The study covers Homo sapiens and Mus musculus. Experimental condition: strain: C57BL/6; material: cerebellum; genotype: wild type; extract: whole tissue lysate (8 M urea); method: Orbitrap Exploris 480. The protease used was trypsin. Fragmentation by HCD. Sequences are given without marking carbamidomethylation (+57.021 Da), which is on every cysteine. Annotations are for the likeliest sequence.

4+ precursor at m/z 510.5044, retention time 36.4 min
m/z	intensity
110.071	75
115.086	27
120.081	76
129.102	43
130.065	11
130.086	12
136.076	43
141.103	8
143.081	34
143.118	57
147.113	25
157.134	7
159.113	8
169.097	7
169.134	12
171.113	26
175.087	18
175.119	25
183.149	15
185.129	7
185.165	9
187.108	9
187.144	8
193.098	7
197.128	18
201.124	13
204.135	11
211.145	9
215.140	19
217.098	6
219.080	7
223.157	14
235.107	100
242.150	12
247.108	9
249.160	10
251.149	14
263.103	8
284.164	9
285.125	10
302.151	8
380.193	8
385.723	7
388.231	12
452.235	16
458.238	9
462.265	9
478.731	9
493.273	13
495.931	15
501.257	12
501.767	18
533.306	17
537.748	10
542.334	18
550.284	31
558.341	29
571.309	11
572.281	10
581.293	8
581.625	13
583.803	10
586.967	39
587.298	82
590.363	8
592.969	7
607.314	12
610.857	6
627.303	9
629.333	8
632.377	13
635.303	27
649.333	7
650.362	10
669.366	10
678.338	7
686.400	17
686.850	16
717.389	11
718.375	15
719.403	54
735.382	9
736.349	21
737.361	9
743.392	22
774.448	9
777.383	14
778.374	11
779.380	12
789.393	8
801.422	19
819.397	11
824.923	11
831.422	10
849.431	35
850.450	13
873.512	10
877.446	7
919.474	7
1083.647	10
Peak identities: F immonium at 120.081 | Y immonium at 136.076 | y1 at 175.119 | a2 at 235.107 | b2 at 263.103 | y3 at 388.231 | y12^3 at 458.238 | y13^3 at 495.931 | y14^3 at 550.284 | y5 at 558.341 | y15^3 at 592.969 | y11^2 at 629.333 | y6-NH3 at 669.366 | y12-NH3^2 at 678.338 | y6 at 686.400 | y12^2 at 686.850 | y13^2 at 743.392 | y7 at 801.422 | y14^2 at 824.923
Suggested sequence: DFQYIDRDGKDQGINVR
Chance of being right: 99%
Competing matches: none
Molecular formula: C87H135N27O30
Calculated mass: 2037.9868 Da
Precursor mass error: +0.8 ppm
Backbone bonds with an ion: 10 of 16
Neutral mass: 2037.988 Da
Residues the ladder does not order: D1-F2, R7-K10, G13-I14, N15-V16
Another precursor seems to contribute: HLEINPDHPIVETLRQK, 4+, precursor 510.53. Ions: y1 at 147.113 | b2 at 251.149 | b3 at 380.193 | b4 at 493.273 | y6 at 774.448 | b7 at 819.397 | y7 at 873.512 | y9 at 1083.647